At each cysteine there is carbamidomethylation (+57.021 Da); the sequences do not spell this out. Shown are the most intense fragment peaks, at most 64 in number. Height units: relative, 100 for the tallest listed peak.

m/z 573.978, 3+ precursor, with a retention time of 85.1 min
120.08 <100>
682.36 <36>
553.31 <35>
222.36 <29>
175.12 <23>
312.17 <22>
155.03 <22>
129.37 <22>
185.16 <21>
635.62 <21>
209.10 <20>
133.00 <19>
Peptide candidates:
#1 VLHALDLFEELQHR (probable)
Modifications: none
Monoisotopic mass: 1718.9104 Da
Explained intensity: 64%
Order taken from the database: V1-E9, L11-Q12
Ions assigned:
- 175.12: y1
- 312.17: y2
- 553.31: y4
- 682.36: y5
- 185.16: a2
- 120.08: immonium F

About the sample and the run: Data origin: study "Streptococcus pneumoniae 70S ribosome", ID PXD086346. Sample: Streptococcus pneumoniae TIGR4. Conditions of this sample: strain: TIGR4; material: purified 70S ribosome; genotype: wild type; extract: in-gel trypsin digest, three gel slices. For digestion, trypsin was used. Instrument of acquisition: Q Exactive HF.